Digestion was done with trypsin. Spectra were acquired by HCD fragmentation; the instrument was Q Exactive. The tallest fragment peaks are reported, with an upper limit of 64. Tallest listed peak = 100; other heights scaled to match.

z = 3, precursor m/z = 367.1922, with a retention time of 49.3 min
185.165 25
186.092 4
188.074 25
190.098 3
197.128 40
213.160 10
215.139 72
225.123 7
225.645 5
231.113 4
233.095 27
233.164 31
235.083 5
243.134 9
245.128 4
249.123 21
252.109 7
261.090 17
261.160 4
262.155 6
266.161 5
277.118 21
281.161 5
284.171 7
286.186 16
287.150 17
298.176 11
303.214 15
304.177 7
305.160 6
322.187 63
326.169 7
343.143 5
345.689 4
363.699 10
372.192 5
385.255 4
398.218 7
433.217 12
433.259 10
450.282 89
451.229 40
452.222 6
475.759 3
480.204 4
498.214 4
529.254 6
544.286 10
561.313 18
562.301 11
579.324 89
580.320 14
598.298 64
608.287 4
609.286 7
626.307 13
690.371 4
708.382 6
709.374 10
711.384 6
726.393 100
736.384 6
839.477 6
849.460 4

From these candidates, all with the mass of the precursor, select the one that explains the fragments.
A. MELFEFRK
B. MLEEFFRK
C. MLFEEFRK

A
Matched b and y ion counts: 8 for A, 6 for B and 5 for C.

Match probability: 0.99
Ions assigned: 303.214 (y2), 450.282 (y3), 225.645 (y3^2+), 579.324 (y4), 726.393 (y5), 363.699 (y5^2+), 839.477 (y6), 261.090 (b2), 286.186 (y2-NH3), 433.259 (y3-NH3), 561.313 (y4-H2O), 562.301 (y4-NH3), 281.161 (y4-H2O^2+), 708.382 (y5-H2O), 475.759 (y7-H2O^2+), 233.095 (a2), 215.139 (internal-EL-CO), 225.123 (internal-EL-H2O), 233.164 (internal-LF-CO), 243.134 (internal-EL), 249.123 (internal-FE-CO), 261.160 (internal-LF), 277.118 (internal-FE), 304.177 (internal-FR), 433.217 (internal-EFR)